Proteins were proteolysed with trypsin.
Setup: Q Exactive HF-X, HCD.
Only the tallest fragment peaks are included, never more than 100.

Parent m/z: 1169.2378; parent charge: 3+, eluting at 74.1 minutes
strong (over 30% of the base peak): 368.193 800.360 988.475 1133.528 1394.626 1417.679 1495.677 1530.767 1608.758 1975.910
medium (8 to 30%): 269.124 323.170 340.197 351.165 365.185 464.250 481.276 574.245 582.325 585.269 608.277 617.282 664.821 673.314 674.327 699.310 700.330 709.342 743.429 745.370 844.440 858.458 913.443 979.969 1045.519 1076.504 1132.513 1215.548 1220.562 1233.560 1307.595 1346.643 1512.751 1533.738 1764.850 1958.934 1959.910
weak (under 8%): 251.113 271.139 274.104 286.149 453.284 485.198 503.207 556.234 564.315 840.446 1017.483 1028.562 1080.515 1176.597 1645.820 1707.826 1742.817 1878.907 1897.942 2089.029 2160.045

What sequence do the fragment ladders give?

The neutral mass of the precursor (m/z 1169.2378, 3+) is 3504.692 Da.

y series read C-terminus first; origin at water plus a proton (19.018):
y(n) 365.185: +346.167 = an unresolved gap
y(n) 585.269: +220.084 = a gap (could be G + Y, in either order)
y(n) 699.310: +114.041 = N
y(n) 800.360: +101.050 = T
y(n) 913.443: +113.083 = L/I
y(n) 1076.504: +163.061 = Y
y(n) 1133.528: +57.024 = G
y(n) 1220.562: +87.034 = S
y(n) 1307.595: +87.033 = S
y(n) 1394.626: +87.031 = S
y(n) 1495.677: +101.051 = T
y(n) 1608.758: +113.081 = L/I
y(n) 1707.826: +99.068 = V
y(n) 1764.850: +57.024 = G
y(n) 1878.907: +114.057 = N
y(n) 2089.029: +210.122 = a gap (could be L/I + P, in either order)
Taking the last y ion from MH+ leaves 1416.67 = an unresolved gap

For the b series, read from the N-terminus and start from a proton (1.007):
b(n) 274.104: +273.097 = a gap (could be S + W, in either order)
b(n) 503.207: +229.103 = a gap (could be Q + T, in either order)
b(n) 574.245: +71.038 = A
b(n) 673.314: +99.069 = V
b(n) 1017.483: +344.169 = an unresolved gap
b(n) 1132.513: +115.030 = D
b(n) 1233.560: +101.047 = T
b(n) 1346.643: +113.083 = L/I
b(n) 1417.679: +71.036 = A
b(n) 1530.767: +113.088 = L/I
b(n) 1897.942: +367.175 = an unresolved gap

Joining the ladders at b 1530.767 and y 1878.907: 97.03 = P

Sequence with mass gaps: [273.097][229.103]AV[344.169]DTLALPNGVLTSSSGYLTN[220.084][346.167]. Each L may be isoleucine.

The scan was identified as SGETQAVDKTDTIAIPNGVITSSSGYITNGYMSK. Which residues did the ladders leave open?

- SGE: calculated 273.096, observed 273.097
- TQ: calculated 229.106, observed 229.103
- DKT: calculated 344.170, observed 344.169
- GY: calculated 220.085, observed 220.084
- MSK: calculated 346.167, observed 346.167
Calculated mass 3504.693 Da; observed 3504.692 Da.

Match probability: 99%
Annotated peaks:
ion	m/z
b15	1530.767
y14	1495.677
y19 2+	988.475
y15	1608.758
PNGV internal	368.193
b14	1417.679
y13	1394.626
y7	800.360
y10	1133.528
y12	1307.595
PNG internal	269.124
PNGVI internal	481.276
y11	1220.562
b15-H2O	1512.751
y8	913.443
b12 2+	617.282
b13	1346.643
b7	673.314
b12	1233.560
b14 2+	709.342
y6	699.310
b14-H2O 2+	700.330
y3	365.185
y19-NH3	1958.934
y5	585.269
b12-H2O 2+	608.277
b6	574.245
b13-H2O 2+	664.821
y19-NH3 2+	979.969
y9	1076.504
b11	1132.513
PNGVIT internal	582.325
b12-H2O	1215.548
y17	1764.850
b10	1017.483
b6-H2O	556.234
y16	1707.826
b5	503.207
y18	1878.907
b3	274.104
b19	1897.942
b5-H2O	485.198
y20	2089.029
NGV internal	271.139
y21	2160.045